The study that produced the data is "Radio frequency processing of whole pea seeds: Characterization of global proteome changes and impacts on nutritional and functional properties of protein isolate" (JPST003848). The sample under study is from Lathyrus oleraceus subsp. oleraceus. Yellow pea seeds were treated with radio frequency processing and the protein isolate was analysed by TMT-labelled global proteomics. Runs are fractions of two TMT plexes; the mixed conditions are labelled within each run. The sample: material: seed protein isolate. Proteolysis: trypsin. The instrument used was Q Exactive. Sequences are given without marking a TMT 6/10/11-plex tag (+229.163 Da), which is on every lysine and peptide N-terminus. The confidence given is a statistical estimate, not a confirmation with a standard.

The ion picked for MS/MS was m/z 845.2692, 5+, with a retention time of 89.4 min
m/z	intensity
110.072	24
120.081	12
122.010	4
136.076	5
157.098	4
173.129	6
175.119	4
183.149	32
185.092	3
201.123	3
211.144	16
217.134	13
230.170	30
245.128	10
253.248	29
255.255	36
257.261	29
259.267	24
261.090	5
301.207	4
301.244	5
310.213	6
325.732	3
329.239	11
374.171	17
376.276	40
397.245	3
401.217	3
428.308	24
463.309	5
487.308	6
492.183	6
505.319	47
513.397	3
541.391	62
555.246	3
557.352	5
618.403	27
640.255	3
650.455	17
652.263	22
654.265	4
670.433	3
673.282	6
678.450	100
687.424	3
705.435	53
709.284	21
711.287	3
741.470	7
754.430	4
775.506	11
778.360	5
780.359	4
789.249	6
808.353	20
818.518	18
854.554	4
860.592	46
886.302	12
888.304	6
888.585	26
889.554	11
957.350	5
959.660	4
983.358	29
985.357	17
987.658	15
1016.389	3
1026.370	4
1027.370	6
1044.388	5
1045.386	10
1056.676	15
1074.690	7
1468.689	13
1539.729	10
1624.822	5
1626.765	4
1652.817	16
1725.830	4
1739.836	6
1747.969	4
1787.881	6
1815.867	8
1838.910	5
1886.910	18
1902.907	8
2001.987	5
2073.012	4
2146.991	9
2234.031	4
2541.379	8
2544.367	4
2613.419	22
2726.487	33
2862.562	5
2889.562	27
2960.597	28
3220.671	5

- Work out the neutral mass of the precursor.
  From (m/z − 1.00728) × 5 we get 4221.310 Da.

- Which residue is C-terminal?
  K = lysine.

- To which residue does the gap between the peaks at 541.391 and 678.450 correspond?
  Gap 137.059: histidine (H), residue mass 137.059.

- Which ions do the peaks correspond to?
  376.276	y1
505.319	y2
618.403	y3
705.435	y4
818.518	y5
889.554	y6
329.239	b1
428.308	b2
541.391	b3
678.450	b4
775.506	b5
888.585	b6
987.658	b7
1074.690	b8
2613.419	b20
2726.487	b21
2889.562	b22
2960.597	b23
3220.671	b25
487.308	y2-H2O
687.424	y4-H2O
1056.676	b8-H2O
301.244	a1
513.397	a3
650.455	a4
860.592	a6
959.660	a7
157.098	SP-CO internal
173.129	LS-CO internal
183.149	PI-CO internal
185.092	SP internal
201.123	LS internal
211.144	PI internal
261.090	ME internal
310.213	PIV internal
397.245	PIVS internal
673.282	PPSEFD internal
110.072	H immonium
120.081	F immonium
136.076	Y immonium
230.170	intact tag

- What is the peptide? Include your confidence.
  1) VVLHPIVSPPSEFDHEKGDALYAMELALSLEK [very strong, 99%]

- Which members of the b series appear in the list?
  b1, b2, b3, b4, b5, b6, b7, b8, b20, b21, b22, b23 and b25.

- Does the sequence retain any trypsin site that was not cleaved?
  The count is 1, after K17.

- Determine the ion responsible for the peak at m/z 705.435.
  The ion y4 gives the peak at m/z 705.435; it corresponds to the last 4 residues (SLEK), charge 1+.

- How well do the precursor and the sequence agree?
  m/z calculated: 845.2674. Resulting error: +2.2 ppm.